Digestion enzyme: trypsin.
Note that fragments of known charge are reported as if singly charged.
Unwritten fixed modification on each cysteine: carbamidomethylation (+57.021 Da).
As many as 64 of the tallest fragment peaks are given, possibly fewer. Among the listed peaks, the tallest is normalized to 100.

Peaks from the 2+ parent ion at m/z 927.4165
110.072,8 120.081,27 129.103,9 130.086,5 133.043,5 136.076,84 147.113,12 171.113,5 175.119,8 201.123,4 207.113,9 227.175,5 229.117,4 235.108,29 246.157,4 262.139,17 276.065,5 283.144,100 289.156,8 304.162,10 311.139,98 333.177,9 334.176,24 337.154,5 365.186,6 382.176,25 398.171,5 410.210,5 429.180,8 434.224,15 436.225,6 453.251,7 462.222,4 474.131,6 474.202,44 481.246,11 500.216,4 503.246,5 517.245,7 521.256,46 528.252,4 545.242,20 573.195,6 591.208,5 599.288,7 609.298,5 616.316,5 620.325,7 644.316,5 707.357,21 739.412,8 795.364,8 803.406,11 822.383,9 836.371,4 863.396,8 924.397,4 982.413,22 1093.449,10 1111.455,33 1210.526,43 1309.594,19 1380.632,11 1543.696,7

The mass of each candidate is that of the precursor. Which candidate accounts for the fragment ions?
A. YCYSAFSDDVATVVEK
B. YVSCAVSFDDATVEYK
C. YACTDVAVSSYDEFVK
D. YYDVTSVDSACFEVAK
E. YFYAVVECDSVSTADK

Best fit: E
Matched b and y ion counts: 1 for A, 1 for B, 2 for C, 1 for D and 17 for E.

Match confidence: secure
Fragment matches:
* 120.081 = immonium F
* 129.103 = y1-H2O
* 130.086 = y1-NH3
* 133.043 = immonium C(cam)
* 136.076 = immonium Y
* 147.113 = y1
* 171.113 = internal-AV
* 201.123 = internal-VE-CO
* 207.113 = internal-YA-CO
* 229.117 = internal-VE
* 235.108 = internal-YA
* 262.139 = y2
* 276.065 = internal-CD
* 283.144 = a2
* 311.139 = b2
* 333.177 = y3
* 334.176 = internal-YAV
* 382.176 = internal-FYA
* 434.224 = y4
* 474.202 = b3
* 481.246 = internal-FYAV
* 503.246 = y5-H2O
* 517.245 = a4
* 521.256 = y5
* 545.242 = b4
* 620.325 = y6
* 707.357 = y7
* 822.383 = y8
* 982.413 = y9
* 1093.449 = y10-H2O
* 1111.455 = y10
* 1210.526 = y11
* 1309.594 = y12
* 1380.632 = y13
* 1543.696 = y14